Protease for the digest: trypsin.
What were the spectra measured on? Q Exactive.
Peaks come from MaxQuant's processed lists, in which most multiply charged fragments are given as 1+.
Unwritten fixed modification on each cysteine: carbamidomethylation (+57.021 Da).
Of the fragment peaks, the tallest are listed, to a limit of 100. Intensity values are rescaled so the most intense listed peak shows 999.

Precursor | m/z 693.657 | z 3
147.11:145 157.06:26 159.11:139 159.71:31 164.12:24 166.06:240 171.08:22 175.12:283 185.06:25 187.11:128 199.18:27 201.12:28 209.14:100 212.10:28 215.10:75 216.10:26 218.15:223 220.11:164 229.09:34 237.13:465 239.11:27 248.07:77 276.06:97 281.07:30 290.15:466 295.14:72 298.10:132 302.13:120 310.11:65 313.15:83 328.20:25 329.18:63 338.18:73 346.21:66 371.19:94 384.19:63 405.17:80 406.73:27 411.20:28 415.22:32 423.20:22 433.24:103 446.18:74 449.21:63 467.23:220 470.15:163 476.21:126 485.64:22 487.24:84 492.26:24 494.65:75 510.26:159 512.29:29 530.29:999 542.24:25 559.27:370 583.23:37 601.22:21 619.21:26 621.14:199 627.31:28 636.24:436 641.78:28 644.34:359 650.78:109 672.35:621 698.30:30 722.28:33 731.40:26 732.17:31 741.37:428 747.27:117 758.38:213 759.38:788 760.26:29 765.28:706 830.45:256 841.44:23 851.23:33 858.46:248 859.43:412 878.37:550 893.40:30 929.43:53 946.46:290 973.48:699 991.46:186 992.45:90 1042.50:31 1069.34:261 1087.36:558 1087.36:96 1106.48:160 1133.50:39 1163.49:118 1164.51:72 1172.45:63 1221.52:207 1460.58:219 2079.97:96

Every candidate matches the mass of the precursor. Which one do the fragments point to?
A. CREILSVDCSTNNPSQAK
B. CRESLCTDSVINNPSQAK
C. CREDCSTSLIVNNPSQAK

A fits best. How many b and y ions does each candidate match? 19 for A, 8 for B and 8 for C.

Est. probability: 99%
Matched peaks: 147.11 (y1) | 159.11 (internal-SV-CO) | 187.11 (internal-SV) | 201.12 (y2-NH3) | 212.10 (internal-NP) | 215.10 (internal-VD) | 216.10 (internal-TN) | 218.15 (y2) | 229.09 (internal-NN) | 248.07 (internal-CS) | 276.06 (internal-DC) | 295.14 (internal-PSQ-H2O) | 302.13 (internal-SVD) | 313.15 (internal-PSQ) | 328.20 (y3-H2O) | 329.18 (y3-NH3) | 346.21 (y3) | 371.19 (b6-H2O^2) | 384.19 (internal-PSQA) | 415.22 (internal-LSVD) | 433.24 (y4) | 446.18 (b3) | 487.24 (b8^2) | 512.29 (y5-H2O) | 530.29 (y5) | 542.24 (b4-NH3) | 559.27 (b4) | 627.31 (y6-NH3) | 644.34 (y6) | 672.35 (b5) | 741.37 (b6-H2O) | 758.38 (y7) | 759.38 (b6) | 830.45 (a7) | 841.44 (b7-NH3) | 858.46 (b7) | 859.43 (y8) | 929.43 (y9-NH3) | 946.46 (y9) | 973.48 (b8) | 1106.48 (y10) | 1133.50 (b9) | 1221.52 (y11)